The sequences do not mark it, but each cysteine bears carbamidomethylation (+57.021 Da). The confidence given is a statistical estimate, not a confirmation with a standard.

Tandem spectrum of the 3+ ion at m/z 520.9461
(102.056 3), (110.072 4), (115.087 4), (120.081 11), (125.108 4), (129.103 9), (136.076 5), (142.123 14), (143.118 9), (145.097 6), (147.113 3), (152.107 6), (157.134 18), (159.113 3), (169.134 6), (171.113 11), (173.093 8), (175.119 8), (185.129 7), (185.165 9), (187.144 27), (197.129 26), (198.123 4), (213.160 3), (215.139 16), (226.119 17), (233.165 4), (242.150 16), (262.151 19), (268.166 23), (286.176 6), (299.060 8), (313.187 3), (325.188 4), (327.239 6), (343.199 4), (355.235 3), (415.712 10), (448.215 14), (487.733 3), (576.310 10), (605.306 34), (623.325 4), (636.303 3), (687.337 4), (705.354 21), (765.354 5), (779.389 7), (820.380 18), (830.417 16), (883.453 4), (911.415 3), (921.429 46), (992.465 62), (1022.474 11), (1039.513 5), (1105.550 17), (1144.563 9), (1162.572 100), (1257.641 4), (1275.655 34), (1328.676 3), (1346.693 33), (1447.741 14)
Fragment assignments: 102.06 (immonium E) | 143.12 (int. IG-CO) | 145.10 (int. TA-CO) | 157.13 (int. AI-CO) | 171.11 (int. IG) | 173.09 (int. TA) | 175.12 (y(1)) | 185.13 (int. AI) | 187.14 (a(2)) | 197.13 (b(2)-H2O) | 215.14 (b(2)) | 242.15 (int. AIG) | 262.15 (y(2)) | 268.17 (b(3)-H2O) | 286.18 (b(3)) | 343.20 (int. TAIG) | 355.24 (int. AIGL) | 448.22 (y(4)) | 487.73 (y(9)-H2O^2) | 576.31 (y(5)) | 687.34 (y(6)-H2O) | 705.35 (y(6)) | 820.38 (y(7)) | 921.43 (y(8)) | 992.47 (y(9)) | 1105.55 (y(10)) | 1144.56 (y(11)-H2O) | 1162.57 (y(11)) | 1257.64 (y(12)-H2O) | 1275.66 (y(12)) | 1328.68 (y(13)-H2O) | 1346.69 (y(13)) | 1447.74 (y(14))
Best candidate: LTAIGLATDEKGESR
Match probability: 0.99
PTMs: none | Formula: C65H113N19O25 | Calculated monoisotopic mass: 1559.8155 Da | Precursor error: +0.6 ppm | Share of listed intensity explained: 72% | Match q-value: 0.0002 | Species: Trypanosoma brucei | Order not fixed by the main ion series: G12-E13

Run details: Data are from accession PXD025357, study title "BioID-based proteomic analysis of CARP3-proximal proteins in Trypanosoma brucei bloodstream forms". The biological source of the sample is Trypanosoma brucei. Experimental condition: material: cells; time: bloodstream form. Proteins were proteolysed with trypsin. Acquired on Q Exactive. Note that fragments of known charge are reported as if singly charged.